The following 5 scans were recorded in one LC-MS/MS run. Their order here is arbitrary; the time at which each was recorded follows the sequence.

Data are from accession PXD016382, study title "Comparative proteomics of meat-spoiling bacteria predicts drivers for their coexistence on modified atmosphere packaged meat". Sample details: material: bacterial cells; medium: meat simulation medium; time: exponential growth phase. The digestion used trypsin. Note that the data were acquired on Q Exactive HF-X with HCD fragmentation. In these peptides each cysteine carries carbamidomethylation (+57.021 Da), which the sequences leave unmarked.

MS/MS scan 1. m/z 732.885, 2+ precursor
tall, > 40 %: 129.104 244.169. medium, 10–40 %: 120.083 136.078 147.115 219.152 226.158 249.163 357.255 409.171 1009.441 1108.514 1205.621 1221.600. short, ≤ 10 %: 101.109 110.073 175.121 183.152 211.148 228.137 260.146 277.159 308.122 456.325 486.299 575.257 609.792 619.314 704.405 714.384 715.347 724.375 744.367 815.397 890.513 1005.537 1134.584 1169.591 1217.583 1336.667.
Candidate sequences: {"KMAEDGTFEVLPK": 0.99}
Marked peaks: a1 (101.109) | imm(F) (120.083) | y1-H2O (129.104) | y1 (147.115) | int. LP-CO (183.152) | int. LP (211.148) | y2-H2O (226.158) | y2 (244.169) | b2 (260.146) | y3 (357.255) | y4 (456.325) | b5 (575.257) | precursor-NH3(2+) (724.375) | y8 (890.513) | y9 (1005.537) | b9 (1009.441) | b10 (1108.514) | y10 (1134.584) | y11 (1205.621) | b11 (1221.600) | y12 (1336.667)
tR = 42.7 min

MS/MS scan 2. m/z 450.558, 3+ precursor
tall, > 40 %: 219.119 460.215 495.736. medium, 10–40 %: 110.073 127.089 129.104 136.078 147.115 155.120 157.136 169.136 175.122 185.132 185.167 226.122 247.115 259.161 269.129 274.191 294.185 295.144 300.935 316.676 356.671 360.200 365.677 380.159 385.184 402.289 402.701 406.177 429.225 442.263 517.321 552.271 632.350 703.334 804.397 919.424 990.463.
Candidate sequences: {"M(+15.99)VIAN(+0.98)GDDDKVR": 0.99}
Marked peaks: int. IA-CO (157.136) | y1 (175.122) | int. IA (185.132) | a2 (219.119) | b2 (247.115) | y4(2+) (259.161) | y2 (274.191) | y5(2+) (316.676) | b3 (360.200) | y6-NH3(2+) (365.677) | y3 (402.289) | y7(2+) (402.701) | precursor-CH4SO(3+) (429.225) | y8(2+) (460.215) | y9(2+) (495.736) | y4 (517.321) | y5 (632.350) | y7 (804.397) | y8 (919.424) | y9 (990.463)
tR = 27.4 min

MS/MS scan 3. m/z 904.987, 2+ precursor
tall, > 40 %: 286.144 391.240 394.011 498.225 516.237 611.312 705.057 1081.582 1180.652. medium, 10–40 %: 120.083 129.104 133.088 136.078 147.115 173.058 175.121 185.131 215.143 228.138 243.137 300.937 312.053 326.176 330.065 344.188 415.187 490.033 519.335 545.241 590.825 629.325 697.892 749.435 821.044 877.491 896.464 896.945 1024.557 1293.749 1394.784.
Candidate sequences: {"(+43.01)-ELETIVGFQTEKPFK": 0.90}
Marked peaks: imm(F) (120.083) | y1-H2O (129.104) | y1 (147.115) | b1 (173.058) | int. TI (215.143) | int. LE (243.137) | b2 (286.144) | int. LET-H2O (326.176) | int. LET (344.188) | y3 (391.240) | b3 (415.187) | b4-H2O (498.225) | b4 (516.237) | y4 (519.335) | y10(2+) (590.825) | b5-H2O (611.312) | b5 (629.325) | y12(2+) (697.892) | y6 (749.435) | y7 (877.491) | y8 (1024.557) | y9 (1081.582) | y10 (1180.652) | y11 (1293.749) | y12 (1394.784)
tR = 58.6 min

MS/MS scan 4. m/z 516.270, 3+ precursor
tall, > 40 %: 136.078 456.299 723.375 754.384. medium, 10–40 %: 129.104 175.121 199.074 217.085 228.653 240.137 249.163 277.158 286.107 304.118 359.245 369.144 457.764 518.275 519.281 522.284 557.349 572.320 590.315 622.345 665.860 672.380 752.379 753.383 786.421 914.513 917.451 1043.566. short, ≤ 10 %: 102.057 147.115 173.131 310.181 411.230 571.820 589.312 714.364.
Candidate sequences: {"TN(+0.98)STVEKNDTPAIR": 0.99}
Marked peaks: imm(E) (102.057) | y1 (175.121) | b2-H2O (199.074) | b2 (217.085) | y4(2+) (228.653) | b3-H2O (286.107) | b3 (304.118) | y3 (359.245) | y4 (456.299) | y8(2+) (457.764) | y9(2+) (522.284) | y5 (557.349) | y10(2+) (571.820) | y10(2+) isotope (572.320) | y11(2+) (622.345) | y12(2+) (665.860) | y6 (672.380) | y13-H2O(2+) (714.364) | y13(2+) (723.375) | y7 (786.421) | y8 (914.513) | y9 (1043.566)
tR = 29.5 min

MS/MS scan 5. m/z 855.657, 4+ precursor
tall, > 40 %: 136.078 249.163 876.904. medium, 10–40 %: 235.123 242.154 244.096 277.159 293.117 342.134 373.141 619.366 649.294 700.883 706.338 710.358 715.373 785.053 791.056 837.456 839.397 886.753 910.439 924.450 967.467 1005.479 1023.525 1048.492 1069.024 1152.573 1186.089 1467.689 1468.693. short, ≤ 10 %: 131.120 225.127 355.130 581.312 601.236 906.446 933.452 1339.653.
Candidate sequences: {"LYENELGDDPHTVAIPEDMQELAEEYRDK": 0.99}
Marked peaks: imm(Y) (136.078) | int. PH (235.123) | int. EN (244.096) | a2 (249.163) | b2 (277.159) | int. YE (293.117) | int. PED (342.134) | int. ENE-H2O (355.130) | int. ENE (373.141) | y4 (581.312) | int. PEDMQ (601.236) | int. PHTVAI (619.366) | b5 (649.294) | y11(2+) (706.338) | y5 (710.358) | y20(3+) (791.056) | y6 (839.397) | y14(2+) (876.904) | y23(3+) (886.753) | y7 (910.439) | y24(3+) (924.450) | y15(2+) (933.452) | y25(3+) (967.467) | y26(3+) (1005.479) | y8 (1023.525) | y27(3+) (1048.492) | y18(2+) (1069.024) | y9 (1152.573) | y20(2+) (1186.089)
tR = 55.3 min